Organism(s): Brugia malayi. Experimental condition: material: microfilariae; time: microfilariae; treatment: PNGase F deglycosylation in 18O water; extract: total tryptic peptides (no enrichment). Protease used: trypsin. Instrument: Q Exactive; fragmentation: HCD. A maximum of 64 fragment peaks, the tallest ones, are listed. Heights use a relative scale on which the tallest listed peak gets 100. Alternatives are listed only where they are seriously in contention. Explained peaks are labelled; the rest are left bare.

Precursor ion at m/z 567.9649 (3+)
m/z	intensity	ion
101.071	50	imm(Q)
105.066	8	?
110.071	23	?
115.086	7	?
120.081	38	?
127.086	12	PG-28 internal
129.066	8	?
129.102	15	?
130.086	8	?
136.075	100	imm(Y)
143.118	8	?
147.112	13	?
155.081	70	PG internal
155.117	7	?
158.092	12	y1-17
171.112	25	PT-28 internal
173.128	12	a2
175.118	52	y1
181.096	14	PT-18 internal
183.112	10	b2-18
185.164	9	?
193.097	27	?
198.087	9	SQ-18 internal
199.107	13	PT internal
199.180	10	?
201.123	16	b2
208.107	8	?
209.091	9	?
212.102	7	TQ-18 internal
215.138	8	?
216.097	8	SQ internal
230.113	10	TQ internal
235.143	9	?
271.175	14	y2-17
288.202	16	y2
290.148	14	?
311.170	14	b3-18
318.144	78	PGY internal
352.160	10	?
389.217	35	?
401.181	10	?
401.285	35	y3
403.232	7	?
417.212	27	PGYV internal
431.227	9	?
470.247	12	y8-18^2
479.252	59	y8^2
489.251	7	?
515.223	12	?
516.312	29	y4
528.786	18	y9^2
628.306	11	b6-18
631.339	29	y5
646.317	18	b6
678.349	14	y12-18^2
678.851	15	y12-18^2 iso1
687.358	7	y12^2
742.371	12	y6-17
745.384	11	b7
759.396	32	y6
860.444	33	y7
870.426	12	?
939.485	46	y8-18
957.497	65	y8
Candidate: ISQPGYVPTQDDILR [firm, 99%]
Modifications: none
Mass error: -0.3 ppm
Matched intensity: 75%
Backbone bonds with an ion: 11 of 14
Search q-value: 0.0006
Protein: BMA-GPA-16 (Bma-gpa-16, A0A0K0JJN7)
Position in protein: 161-175
Organism: Brugia malayi